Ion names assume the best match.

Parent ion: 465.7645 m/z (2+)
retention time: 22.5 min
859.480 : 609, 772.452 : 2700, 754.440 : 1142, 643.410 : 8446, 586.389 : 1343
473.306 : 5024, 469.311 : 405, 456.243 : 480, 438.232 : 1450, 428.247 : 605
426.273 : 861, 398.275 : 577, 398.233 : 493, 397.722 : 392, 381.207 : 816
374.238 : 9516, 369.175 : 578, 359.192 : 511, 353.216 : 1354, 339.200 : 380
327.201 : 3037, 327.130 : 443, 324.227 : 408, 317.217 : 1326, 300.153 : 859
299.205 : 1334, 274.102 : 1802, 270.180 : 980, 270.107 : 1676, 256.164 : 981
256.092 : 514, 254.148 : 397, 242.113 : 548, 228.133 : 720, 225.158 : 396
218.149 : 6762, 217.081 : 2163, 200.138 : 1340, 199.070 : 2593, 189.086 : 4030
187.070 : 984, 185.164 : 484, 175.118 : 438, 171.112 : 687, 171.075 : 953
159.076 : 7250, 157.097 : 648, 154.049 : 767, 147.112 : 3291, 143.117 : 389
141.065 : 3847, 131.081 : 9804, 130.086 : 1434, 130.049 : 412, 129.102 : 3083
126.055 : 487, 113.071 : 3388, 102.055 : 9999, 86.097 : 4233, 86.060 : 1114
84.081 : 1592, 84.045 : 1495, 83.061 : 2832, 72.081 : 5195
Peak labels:
m/z 72.081: imm V
m/z 84.045: imm E-H2O
m/z 84.081: imm K-NH3
m/z 86.097: imm L/I
m/z 102.055: imm E
m/z 129.102: y1-H2O
m/z 130.086: y1-NH3
m/z 131.081: a2
m/z 141.065: b2-H2O
m/z 143.117: internal GL-CO
m/z 147.112: y1
m/z 157.097: internal VG
m/z 159.076: b2
m/z 171.112: internal GL
m/z 187.070: internal EG
m/z 189.086: internal SE-CO
m/z 199.070: internal SE-H2O
m/z 200.138: y2-H2O
m/z 217.081: internal SE
m/z 218.149: y2
m/z 228.133: internal GVA
m/z 256.092: internal SEG-H2O
m/z 256.164: internal VGV
m/z 270.107: b3-H2O
m/z 270.180: internal GLV
m/z 274.102: internal SEG
m/z 299.205: y3-H2O
m/z 300.153: internal EGL
m/z 317.217: y3
m/z 327.130: b4-H2O
m/z 327.201: internal GLVG
m/z 374.238: y4
m/z 473.306: y5
m/z 586.389: y6
m/z 643.410: y7
m/z 754.440: y8-H2O
m/z 772.452: y8
m/z 859.480: y9
Best match: ASEGLVGVAK [very strong, 99%]
Modified residues: none | Molecular formula: C40H71N11O14 | Precursor error: -4.0 ppm | Share of listed intensity explained: 84% | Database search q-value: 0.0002 | Species: Nitrospira moscoviensis | Precursor neutral mass: 929.514 Da

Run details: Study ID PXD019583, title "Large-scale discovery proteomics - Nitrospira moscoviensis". Species of origin: Nitrospira moscoviensis. Conditions of this sample: run type: fraction series; strain: M-1; genome: NZ_CP011801.1; material: cells; medium: NOB mineral salts medium with nitrite; setting: membrane bioreactor, steady state; extract: soluble protein fraction, high pH reversed-phase fractionated; fraction: high pH fraction 2. Peptides were produced with trypsin as the protease. The instrument used was Q Exactive.